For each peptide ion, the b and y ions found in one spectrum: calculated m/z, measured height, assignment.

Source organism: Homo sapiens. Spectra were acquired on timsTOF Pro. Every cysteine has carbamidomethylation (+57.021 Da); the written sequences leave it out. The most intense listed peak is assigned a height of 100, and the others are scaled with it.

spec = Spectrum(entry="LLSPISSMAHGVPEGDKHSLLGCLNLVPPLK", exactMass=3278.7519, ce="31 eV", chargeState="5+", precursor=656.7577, mass=np.array([357.250,553.371,454.302,928.970,227.175]), I=np.array([100,95,60,38,19]), ion=["y3","y5","y4","b18²⁺","b2"])

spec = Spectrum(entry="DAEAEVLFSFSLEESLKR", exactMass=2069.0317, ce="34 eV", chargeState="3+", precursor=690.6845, mass=np.array([942.491,516.194,671.854,728.396,961.531,598.320,874.499,761.415,387.151,1455.784,632.373,1108.600]), I=np.array([100,87,84,79,78,74,70,67,57,48,41,29]), ion=["y16²⁺","b5","y11²⁺","y12²⁺","y8","y10²⁺","y7","y6","b4","y12","y5","y9"])

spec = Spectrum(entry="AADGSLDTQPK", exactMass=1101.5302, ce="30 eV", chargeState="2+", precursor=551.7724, mass=np.array([244.166,372.224,788.415,473.272,960.463,588.299,701.383,845.436,630.273]), I=np.array([100,97,97,83,70,66,64,64,55]), ion=["y2","y3","y7","y4","y9","y5","y6","y8","b7"])

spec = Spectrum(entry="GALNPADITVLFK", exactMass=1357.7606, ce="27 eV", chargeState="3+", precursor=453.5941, mass=np.array([294.181,506.334,356.193,242.150,720.465]), I=np.array([100,65,64,51,46]), ion=["y2","y4","b4","b3","y6"])

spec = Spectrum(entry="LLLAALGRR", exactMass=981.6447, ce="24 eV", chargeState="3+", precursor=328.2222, mass=np.array([435.288,501.326,227.175,572.363,643.400,756.484,378.746]), I=np.array([100,85,67,64,62,50,30]), ion=["y8²⁺","y4","b2","y5","y6","y7","y7²⁺"])

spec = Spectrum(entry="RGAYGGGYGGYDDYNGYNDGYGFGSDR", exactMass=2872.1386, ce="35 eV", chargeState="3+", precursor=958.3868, mass=np.array([711.289,434.199,907.848,290.146,638.289,625.757,654.268,812.327,1046.401,544.226,893.858,726.794,619.295,783.816,1059.464,581.268,782.358,1017.890,858.374,839.379,1087.444,973.401,377.178,562.273,801.353,1174.491,291.138,1289.518,1307.529,645.263,587.749,1421.572,448.230]), I=np.array([100,92,85,81,79,74,74,70,68,67,63,61,60,54,54,49,48,48,44,43,43,41,40,40,36,35,32,26,22,21,19,8,6]), ion=["y13²⁺","y4","y16²⁺","y2","y6","y11²⁺","y12²⁺","b16²⁺","y19²⁺","y10²⁺","b17²⁺","b14²⁺","b7","b15²⁺","b11","y5","b8","y18²⁺","y8","b9","y10","y9","y3","b6","y7","b12","y5²⁺","b13","y12","b13²⁺","b12²⁺","y13","b4"])

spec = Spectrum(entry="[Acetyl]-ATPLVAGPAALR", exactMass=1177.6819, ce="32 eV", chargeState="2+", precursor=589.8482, mass=np.array([584.352,595.345,527.330,655.389,754.457,312.155,964.594,867.541,425.239,359.240]), I=np.array([100,64,59,49,36,35,30,28,27,10]), ion=["y6","b6","y5","y7","y8","b3","y10","y9","b4","y3"])

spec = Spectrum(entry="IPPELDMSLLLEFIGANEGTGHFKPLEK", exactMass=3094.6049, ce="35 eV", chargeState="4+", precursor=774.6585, mass=np.array([678.849,937.476,994.018,955.536,1109.591,799.420,614.387,742.878,486.292,872.954,761.456,437.239,714.367,883.423,389.239,550.324,996.507,1222.675,1113.605,898.515]), I=np.array([100,92,85,82,75,73,70,66,63,60,56,53,50,50,43,43,43,35,29,26]), ion=["y12²⁺","y17²⁺","y18²⁺","y8","b10","y15²⁺","y5","y14²⁺","y4","y16²⁺","y6","b4","y13²⁺","b8","y3","b5","b9","b11","y10","y7"])

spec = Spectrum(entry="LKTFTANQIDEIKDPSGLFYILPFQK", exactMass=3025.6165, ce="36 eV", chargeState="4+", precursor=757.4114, mass=np.array([519.293,632.377,745.461,908.524,422.240,662.387,1060.057,1254.673,929.981,566.803,1055.592,904.489,591.350,1062.075,809.428,454.766,687.867,528.300,631.325,901.470,986.523,490.302,1141.589,1005.533,275.171,1198.131,1132.600,1261.642,343.234,776.430,1017.573,1374.726]), I=np.array([100,45,22,21,16,15,13,11,11,11,11,10,10,9,9,9,8,8,8,8,8,7,7,6,5,5,5,5,5,3,3,1]), ion=["y4","y5","y6","y7","y3","b6","b19²⁺","b22²⁺","b17²⁺","b10²⁺","y8","b8","b5","y18²⁺","b14²⁺","y7²⁺","b12²⁺","y8²⁺","b11²⁺","b16²⁺","b18²⁺","b4","b20²⁺","y17²⁺","y2","b21²⁺","b10","b11","b3","b7","b9","b12"])

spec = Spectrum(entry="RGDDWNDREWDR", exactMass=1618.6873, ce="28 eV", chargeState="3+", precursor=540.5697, mass=np.array([444.184,665.782,329.157,476.225,723.295,646.276,290.146,381.188,588.763,761.369,732.300,744.306,630.263,859.333,572.742,605.268]), I=np.array([100,72,50,48,47,46,41,38,36,36,35,35,27,26,24,10]), ion=["b4","b10²⁺","b3","y3","b11²⁺","y9²⁺","y2","y5²⁺","y8²⁺","y5","y11²⁺","b6","b5","b7","b9²⁺","y4"])

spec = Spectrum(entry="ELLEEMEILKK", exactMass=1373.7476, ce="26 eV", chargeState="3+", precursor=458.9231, mass=np.array([566.818,388.292,445.754,275.208,890.502,630.419,501.376,761.459,1019.544]), I=np.array([100,72,71,71,68,58,41,34,27]), ion=["y9²⁺","y3","y7²⁺","y2","y7","y5","y4","y6","y8"])